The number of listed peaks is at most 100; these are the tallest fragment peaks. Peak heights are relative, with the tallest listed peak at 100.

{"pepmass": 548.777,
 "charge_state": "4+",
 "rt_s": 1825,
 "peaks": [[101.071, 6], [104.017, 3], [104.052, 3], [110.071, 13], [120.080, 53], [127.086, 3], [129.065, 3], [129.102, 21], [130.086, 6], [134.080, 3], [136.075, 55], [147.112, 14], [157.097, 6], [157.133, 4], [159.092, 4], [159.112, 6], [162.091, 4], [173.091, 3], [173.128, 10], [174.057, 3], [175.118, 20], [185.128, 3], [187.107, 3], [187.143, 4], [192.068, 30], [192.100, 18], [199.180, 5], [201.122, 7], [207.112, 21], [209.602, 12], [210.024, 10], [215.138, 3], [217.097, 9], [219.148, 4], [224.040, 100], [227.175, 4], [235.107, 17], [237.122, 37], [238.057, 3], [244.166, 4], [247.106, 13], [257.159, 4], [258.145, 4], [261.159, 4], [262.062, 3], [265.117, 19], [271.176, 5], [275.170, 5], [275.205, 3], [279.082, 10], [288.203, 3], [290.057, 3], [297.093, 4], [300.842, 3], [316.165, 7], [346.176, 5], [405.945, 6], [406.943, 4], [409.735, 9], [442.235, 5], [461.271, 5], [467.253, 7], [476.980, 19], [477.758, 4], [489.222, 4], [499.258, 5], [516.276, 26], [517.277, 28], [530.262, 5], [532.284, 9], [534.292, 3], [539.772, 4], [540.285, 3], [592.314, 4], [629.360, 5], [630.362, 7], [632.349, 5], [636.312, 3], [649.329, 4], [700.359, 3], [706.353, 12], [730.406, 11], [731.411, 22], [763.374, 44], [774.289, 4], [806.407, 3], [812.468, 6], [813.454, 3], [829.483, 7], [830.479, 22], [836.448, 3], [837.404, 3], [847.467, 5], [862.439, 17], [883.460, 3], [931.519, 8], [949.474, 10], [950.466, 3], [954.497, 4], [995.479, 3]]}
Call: TYFAGDQQTLLAN[+0.9840]GTHTKPK
Confidence in the match: 35%
Observed mass: 2191.079 Da
Identified fragments:
  147.112 y1
  244.166 y2
  883.460 y8
  442.235 y8(2+)
  954.497 y9
  477.758 y9(2+)
  534.292 y10(2+)
  265.117 b2
  129.102 y1-18
  130.086 y1-17
  632.349 y12-18(2+)
  247.106 b2-18
  237.122 a2
  101.071 imm(Q)
  110.071 imm(H)
  120.080 imm(F)
  136.075 imm(Y)

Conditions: The sample was digested using trypsin. Measured on Q Exactive HF.